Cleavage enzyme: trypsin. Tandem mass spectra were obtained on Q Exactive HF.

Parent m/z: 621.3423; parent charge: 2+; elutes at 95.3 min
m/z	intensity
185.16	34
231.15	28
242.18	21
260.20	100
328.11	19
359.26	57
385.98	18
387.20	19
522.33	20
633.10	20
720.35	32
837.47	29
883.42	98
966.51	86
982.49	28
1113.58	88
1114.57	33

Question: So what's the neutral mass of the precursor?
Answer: 1240.670 Da = 2 × (m/z − 1.00728).

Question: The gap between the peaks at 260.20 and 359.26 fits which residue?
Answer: The gap equals 99.06 and corresponds to valine (V), which has a residue mass of 99.07.

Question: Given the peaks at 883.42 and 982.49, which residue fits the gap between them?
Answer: A residue mass of 99.07, that of valine (V), matches the observed gap of 99.07.

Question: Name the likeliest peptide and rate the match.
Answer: KFESEVYVLK (confidence 99%)

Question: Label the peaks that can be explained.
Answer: [(242.18, "y2-H2O"), (260.20, "y2"), (359.26, "y3"), (387.20, "b3-H2O"), (522.33, "y4"), (720.35, "b6"), (837.47, "y7"), (883.42, "b7"), (966.51, "y8"), (982.49, "b8"), (1113.58, "y9")]

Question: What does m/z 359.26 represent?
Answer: m/z 359.26 is assigned as y3, that is, the last 3 residues (VLK), charge 1+.

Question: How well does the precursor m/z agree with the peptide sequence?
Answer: Theory gives m/z 621.3424; the error is then -0.2 ppm.